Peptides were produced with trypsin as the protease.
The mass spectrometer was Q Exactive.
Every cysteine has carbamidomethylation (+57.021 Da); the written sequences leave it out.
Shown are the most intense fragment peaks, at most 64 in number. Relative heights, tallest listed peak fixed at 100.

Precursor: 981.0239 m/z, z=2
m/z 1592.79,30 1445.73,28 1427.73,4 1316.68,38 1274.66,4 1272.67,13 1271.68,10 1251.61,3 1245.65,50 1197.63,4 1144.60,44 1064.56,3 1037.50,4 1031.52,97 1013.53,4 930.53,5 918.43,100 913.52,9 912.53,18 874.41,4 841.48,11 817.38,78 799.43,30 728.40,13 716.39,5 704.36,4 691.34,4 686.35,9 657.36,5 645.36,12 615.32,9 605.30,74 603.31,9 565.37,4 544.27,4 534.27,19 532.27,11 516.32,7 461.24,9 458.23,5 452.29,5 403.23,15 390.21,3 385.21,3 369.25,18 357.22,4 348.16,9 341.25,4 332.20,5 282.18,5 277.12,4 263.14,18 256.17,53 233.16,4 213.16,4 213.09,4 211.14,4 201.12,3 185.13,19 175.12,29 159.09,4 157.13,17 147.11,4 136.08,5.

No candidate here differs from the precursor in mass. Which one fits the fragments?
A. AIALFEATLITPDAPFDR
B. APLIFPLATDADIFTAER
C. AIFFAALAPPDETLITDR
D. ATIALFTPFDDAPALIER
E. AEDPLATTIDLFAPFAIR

A.

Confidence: almost certain, 99%
Matched peaks: 157.13 is a2; 175.12 is y1; 185.13 is b2; 213.09 is PD internal; 256.17 is b3; 277.12 is FE internal; 332.20 is ALF internal; 341.25 is a4; 348.16 is FEA internal; 369.25 is b4; 461.24 is ALFE internal; 516.32 is b5; 534.27 is y4; 605.30 is y5; 645.36 is b6; 716.39 is b7; 799.43 is b8-H2O; 817.38 is y7; 912.53 is b9-H2O; 918.43 is y8; 930.53 is b9; 1031.52 is y9; 1144.60 is y10; 1245.65 is y11; 1316.68 is y12; 1445.73 is y13; 1592.79 is y14